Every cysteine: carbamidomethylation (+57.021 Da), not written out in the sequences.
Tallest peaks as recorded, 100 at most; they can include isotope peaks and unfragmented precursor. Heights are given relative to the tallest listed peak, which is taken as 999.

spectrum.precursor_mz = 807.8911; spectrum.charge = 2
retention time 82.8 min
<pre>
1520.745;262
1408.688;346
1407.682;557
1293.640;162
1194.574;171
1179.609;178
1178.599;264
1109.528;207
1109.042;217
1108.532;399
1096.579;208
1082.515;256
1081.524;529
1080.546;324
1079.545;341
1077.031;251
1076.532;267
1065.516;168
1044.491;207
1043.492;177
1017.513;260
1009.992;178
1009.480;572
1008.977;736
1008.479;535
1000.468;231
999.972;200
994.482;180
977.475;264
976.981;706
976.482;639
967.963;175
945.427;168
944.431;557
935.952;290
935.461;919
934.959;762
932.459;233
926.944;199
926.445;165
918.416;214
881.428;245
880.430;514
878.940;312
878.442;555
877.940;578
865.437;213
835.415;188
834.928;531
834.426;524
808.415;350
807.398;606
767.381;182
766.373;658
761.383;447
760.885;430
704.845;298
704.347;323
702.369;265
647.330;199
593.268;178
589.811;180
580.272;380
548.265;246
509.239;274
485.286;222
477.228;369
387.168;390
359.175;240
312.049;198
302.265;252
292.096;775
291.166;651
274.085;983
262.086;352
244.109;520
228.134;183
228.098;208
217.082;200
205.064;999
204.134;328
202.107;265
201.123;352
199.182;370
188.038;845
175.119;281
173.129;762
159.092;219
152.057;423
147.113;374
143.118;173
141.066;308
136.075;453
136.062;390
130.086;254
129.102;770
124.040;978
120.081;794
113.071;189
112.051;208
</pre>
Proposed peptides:
1. GWLNTVGFFSPSM[Oxidation]R (probable, 90%)
Mods: oxidation on M13; Chemical formula: C74H107N19O20S; Share of listed intensity explained: 12%; Backbone bonds with an ion: 6 of 13; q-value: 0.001; From protein: Lysine--tRNA ligase (Esi_0392_0007, D8LM77); Species: Ectocarpus siliculosus; Residues whose order the peaks leave open: G1-W2, L3-T5, G7-F9, S10-S12
Interpreted peaks: 175.12 (y_1), 593.27 (y_5), 944.43 (y_8), 1043.49 (y_9), 244.11 (b_2), 1293.64 (b_12), 880.43 (y_8-CH4SO), 1080.55 (y_10-CH4SO), 120.08 (imm. F), 159.09 (imm. W), 881.43 (y_8-CH4SO 13C), 945.43 (y_8 13C), 1044.49 (y_9 13C)
Looks chimeric with: GM[Oxidation]SIM[Oxidation]NSFINDVFERVAGESGK/3 at m/z 807.38, with 147.11 (y_1), 204.13 (y_2), 205.06 (b_2), 291.17 (y_3), 292.10 (b_3), 477.23 (y_5), 548.27 (y_6), 1079.55 (y_10), 1407.68 (y_13)

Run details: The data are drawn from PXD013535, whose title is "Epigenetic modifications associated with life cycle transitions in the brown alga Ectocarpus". Species of origin: Ectocarpus siliculosus. Protein cleavage by trypsin. Fragmentation was carried out by HCD, with Q Exactive HF-X as the instrument.